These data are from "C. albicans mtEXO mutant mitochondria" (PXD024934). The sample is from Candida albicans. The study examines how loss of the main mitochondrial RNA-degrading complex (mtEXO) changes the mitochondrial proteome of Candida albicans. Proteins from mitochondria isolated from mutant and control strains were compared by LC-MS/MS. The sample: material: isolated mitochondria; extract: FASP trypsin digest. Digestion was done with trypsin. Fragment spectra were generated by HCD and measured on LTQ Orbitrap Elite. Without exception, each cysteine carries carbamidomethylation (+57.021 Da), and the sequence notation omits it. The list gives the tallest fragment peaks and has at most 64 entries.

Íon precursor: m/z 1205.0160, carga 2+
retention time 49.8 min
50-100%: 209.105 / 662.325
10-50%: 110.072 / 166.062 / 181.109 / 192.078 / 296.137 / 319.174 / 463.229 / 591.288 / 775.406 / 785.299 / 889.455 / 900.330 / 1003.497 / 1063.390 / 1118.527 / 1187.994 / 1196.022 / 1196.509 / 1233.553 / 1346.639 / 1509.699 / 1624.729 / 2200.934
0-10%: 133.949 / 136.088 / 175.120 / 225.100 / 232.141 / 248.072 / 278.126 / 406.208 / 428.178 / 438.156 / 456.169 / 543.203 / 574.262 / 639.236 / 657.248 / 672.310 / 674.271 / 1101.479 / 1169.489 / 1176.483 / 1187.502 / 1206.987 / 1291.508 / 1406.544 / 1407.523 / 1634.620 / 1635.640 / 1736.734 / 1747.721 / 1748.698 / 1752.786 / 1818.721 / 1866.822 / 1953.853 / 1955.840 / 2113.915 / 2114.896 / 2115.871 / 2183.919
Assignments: imm. H at 110.072 | y1 at 175.120 | a2 at 181.109 | b2 at 209.105 | int HS at 225.100 | y2 at 232.141 | int SC at 248.072 | b3-H2O at 278.126 | b3 at 296.137 | y3 at 319.174 | y4 at 406.208 | b4-H2O at 438.156 | b4 at 456.169 | y5 at 463.229 | b5 at 543.203 | y6-NH3 at 574.262 | y6 at 591.288 | b6-H2O at 639.236 | b6 at 657.248 | y7 at 662.325 | y8 at 775.406 | b7 at 785.299 | y9 at 889.455 | b8 at 900.330 | y10 at 1003.497 | b9 at 1063.390 | y11 at 1118.527 | y21++ at 1169.489 | b10 at 1176.483 | parent-H2O++ at 1196.022 | parent-NH3++ at 1196.509 | y12 at 1233.553 | b11 at 1291.508 | y13 at 1346.639 | b12 at 1406.544 | y14 at 1509.699 | y15 at 1624.729 | b14 at 1634.620 | b15 at 1747.721 | y16 at 1752.786 | y17 at 1866.822 | y18 at 1953.853 | y19 at 2113.915 | y20-NH3 at 2183.919 | y20 at 2200.934
Interpretation: AHSCSNQDYLDDNNIAQGSSGR
Confidence: almost certain, 99%
PTMs: only the fixed ones | Molecular formula: C94H145N33O40S | Mass error: +5.3 ppm | From protein: Non-classical export protein 102 (NCE102, Q5ANE3) | Position in protein: 96-117 | Taxon: Candida albicans | Neutral mass: 2408.017 Da | Stretches of unproven order: none